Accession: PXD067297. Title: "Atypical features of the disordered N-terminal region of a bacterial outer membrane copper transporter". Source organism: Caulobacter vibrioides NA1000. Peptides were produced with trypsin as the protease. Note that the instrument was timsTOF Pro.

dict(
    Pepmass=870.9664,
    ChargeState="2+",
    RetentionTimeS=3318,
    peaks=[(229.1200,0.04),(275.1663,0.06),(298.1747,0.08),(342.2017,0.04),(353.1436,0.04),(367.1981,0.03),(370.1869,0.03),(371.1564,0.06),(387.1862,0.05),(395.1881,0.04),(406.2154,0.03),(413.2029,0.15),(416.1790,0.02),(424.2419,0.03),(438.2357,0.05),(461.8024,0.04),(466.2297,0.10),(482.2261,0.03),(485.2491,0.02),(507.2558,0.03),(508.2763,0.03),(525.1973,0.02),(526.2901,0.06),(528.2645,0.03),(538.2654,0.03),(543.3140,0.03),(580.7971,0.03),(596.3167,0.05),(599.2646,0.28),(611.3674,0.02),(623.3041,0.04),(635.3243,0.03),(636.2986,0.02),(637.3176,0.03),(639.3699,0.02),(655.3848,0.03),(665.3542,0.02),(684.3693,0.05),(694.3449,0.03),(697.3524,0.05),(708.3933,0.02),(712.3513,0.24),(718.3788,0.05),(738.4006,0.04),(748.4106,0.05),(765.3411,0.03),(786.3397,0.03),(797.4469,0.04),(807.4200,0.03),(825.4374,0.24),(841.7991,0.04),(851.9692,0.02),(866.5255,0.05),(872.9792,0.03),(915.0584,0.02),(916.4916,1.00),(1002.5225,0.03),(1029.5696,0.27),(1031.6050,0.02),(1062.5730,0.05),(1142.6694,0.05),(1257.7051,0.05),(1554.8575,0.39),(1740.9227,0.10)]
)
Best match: DAPSLDILPALQTMGAK (99%)
Chemical formula: C76H129N19O25S; Calculated mass: 1739.9128 Da; Error: +3.1 ppm; Protein match: UDP-glucose 6-dehydrogenase (CCNA_02465, A0A0H3C9U8); Precursor neutral mass: 1739.918 Da; Order not shown by the fragments: D1-A2, P3-S4, P9-A10, G15-K17
Ions assigned:
- int(LD), 229.1200
- y3, 275.1663
- int(PSL), 298.1747
- int(LDI), 342.2017
- b4-H2O, 353.1436
- b4, 371.1564
- y4, 406.2154
- int(PSLD), 413.2029
- b5-H2O, 466.2297
- y5, 507.2558
- int(PSLDI), 526.2901
- b6, 599.2646
- y6, 635.3243
- int(PSLDIL), 639.3699
- b7-H2O, 694.3449
- b7, 712.3513
- y7, 748.4106
- b8-H2O, 807.4200
- b8, 825.4374
- y9, 916.4916
- y10, 1029.5696
- y11, 1142.6694
- y12, 1257.7051
- y15, 1554.8575
- parent, 1740.9227